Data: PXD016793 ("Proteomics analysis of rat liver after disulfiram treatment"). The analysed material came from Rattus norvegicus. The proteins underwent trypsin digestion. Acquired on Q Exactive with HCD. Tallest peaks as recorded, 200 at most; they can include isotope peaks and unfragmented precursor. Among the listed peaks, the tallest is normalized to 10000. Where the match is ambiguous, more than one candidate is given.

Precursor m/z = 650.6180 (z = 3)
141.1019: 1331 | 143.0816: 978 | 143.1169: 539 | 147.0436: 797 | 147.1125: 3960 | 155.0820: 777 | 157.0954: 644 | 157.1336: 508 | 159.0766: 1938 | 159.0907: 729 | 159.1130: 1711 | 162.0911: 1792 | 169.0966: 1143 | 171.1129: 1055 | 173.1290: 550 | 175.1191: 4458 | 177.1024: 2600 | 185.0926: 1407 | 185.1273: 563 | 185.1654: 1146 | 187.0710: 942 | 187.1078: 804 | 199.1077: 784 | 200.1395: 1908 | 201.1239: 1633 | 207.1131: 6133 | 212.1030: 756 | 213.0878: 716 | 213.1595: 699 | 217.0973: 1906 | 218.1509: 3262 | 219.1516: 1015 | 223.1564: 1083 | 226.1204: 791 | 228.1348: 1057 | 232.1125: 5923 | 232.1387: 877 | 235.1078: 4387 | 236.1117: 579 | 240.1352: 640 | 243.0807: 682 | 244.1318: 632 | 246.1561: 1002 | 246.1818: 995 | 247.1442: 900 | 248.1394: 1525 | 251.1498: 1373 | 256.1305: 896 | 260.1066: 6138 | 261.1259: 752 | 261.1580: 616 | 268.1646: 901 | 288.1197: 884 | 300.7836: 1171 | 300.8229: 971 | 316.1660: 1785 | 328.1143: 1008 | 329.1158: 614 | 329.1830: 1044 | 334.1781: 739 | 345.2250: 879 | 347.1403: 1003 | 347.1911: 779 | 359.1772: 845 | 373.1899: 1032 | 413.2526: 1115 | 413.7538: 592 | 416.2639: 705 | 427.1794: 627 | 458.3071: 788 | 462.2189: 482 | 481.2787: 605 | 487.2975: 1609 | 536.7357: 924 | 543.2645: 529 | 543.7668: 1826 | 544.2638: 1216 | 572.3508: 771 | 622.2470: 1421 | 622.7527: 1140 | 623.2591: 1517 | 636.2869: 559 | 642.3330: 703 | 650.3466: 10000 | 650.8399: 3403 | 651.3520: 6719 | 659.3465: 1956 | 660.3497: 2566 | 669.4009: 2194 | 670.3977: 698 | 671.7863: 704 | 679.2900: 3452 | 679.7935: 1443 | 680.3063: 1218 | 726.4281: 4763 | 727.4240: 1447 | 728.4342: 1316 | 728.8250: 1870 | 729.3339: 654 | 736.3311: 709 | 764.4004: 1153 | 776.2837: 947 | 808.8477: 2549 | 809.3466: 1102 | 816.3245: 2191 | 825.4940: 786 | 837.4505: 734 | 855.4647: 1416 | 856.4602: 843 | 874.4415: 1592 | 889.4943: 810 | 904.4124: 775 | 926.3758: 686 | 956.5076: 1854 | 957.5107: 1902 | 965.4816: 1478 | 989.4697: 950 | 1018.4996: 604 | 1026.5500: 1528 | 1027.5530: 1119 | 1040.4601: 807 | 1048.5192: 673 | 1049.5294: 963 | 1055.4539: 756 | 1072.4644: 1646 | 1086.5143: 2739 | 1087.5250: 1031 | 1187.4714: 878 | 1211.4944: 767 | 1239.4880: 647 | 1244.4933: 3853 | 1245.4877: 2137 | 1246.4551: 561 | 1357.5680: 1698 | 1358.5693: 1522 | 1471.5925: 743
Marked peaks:
147.1125	y1 +K
218.1509	y2 +A
347.1911	y3 +E
462.2189	y4 +D
622.2470	y5 +C(cam)
816.3245	y6 +H(cam)
1072.4644	y8 +QQ
536.7357	y8++
1187.4714	y9 +D
1244.4933	y10 +G
1357.5680	y11 +L
679.2900	y11++
728.8250	y12++ +V
808.8477	y13++ +C(cam)
235.1078	b2 +FS
334.1781	b3 +V
200.1395	y2-H2O
201.1239	y2-NH3
329.1830	y3-H2O
926.3758	y7-H2O
217.0973	b2-H2O
316.1660	b3-H2O
1471.5925	b12-NH3
207.1131	a2
347.1403	SVC(cam) internal
373.1899	C(cam)VL internal
219.1516	y2 isotope
236.1117	b2 isotope
679.7935	y11++ isotope
809.3466	y13++ isotope
1245.4877	y10 isotope
1358.5693	y11 isotope
Putative peptide: FSVC(cam)VLGDQQH(cam)C(cam)DEAK
Confidence: highly likely
Modifications: carbamidomethylation on C4, carbamidomethylation on H11 and carbamidomethylation on C12; Precursor error: -4.4 ppm; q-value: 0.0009; Measured neutral mass: 1948.832 Da; Order not shown by the fragments: F1-S2